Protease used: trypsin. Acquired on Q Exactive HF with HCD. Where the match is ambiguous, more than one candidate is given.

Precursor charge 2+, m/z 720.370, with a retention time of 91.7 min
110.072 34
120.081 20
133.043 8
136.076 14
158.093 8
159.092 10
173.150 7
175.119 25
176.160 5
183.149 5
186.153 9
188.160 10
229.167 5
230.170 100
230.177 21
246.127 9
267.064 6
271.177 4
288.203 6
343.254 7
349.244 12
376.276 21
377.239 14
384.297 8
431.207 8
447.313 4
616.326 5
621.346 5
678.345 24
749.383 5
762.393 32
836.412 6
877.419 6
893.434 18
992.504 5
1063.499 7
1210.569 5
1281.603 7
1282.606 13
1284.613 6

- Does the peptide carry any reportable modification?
  Yes, it is modified: a TMT 6/10/11-plex tag on the N-terminus and carbamidomethylation on C8.

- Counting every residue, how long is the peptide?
  10 residues.

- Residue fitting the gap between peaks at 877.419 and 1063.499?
  For a gap of 186.080, the match is tryptophan (W), with residue mass 186.079.

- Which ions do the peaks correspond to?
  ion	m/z
imm. F	120.08
imm. C(cam)	133.04
y1-NH3	158.09
imm. W	159.09
y1	175.12
whole tag	230.17
y2-NH3	271.18
y2	288.20
a1	349.24
b1	377.24
y3-NH3	431.21
b3	678.35
b4	749.38
y7	762.39
b5	836.41
y8	877.42
b6	893.43
b7	992.50
y9	1063.50

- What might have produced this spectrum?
    [+229.1629]-FWDASGVC[+57.0215]LR, near certain, 99%

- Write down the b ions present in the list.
  b1, b3, b4, b5, b6 and b7.